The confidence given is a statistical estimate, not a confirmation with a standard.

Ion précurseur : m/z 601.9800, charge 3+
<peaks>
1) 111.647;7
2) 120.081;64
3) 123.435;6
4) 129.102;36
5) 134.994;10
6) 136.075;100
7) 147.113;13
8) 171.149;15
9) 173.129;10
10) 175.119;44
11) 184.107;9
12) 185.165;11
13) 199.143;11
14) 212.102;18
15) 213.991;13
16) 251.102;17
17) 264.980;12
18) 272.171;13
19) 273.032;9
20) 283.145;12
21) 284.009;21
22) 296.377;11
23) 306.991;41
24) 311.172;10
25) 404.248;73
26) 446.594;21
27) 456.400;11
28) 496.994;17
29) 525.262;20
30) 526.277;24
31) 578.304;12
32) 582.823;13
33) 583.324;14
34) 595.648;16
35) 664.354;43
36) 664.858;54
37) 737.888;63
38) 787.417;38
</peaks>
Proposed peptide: QTVFYLEDYLTVRR isolated at M+1 (more likely than not) / Q[Deamidated]TVFYLEDYLTVRR (less likely)
The extra dalton could be deamidation or an isotope peak.
Protein: Protein arginine N-methyltransferase 8 (PRMT8, Q9NR22)
Organism: Homo sapiens
Measured neutral mass: 1802.918 Da (M+1 peak)
Labelled peaks, assuming the first:
- Imm-F, 120.081
- Imm-Y, 136.075
- y_1, 175.119
- b_2-H2O, 212.102
- b_3-H2O, 311.172
- y_6(2+), 404.248
- y_8(2+), 526.277
- y_9(2+), 582.823
- y_9(2+) iso1, 583.324
- parent-H2O(3+), 595.648
- y_10(2+), 664.354
- y_10(2+) iso1, 664.858
- y_11(2+), 737.888
- y_12(2+), 787.417

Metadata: The sample is from Homo sapiens. For digestion, trypsin was used. For these spectra the fragmentation method was HCD.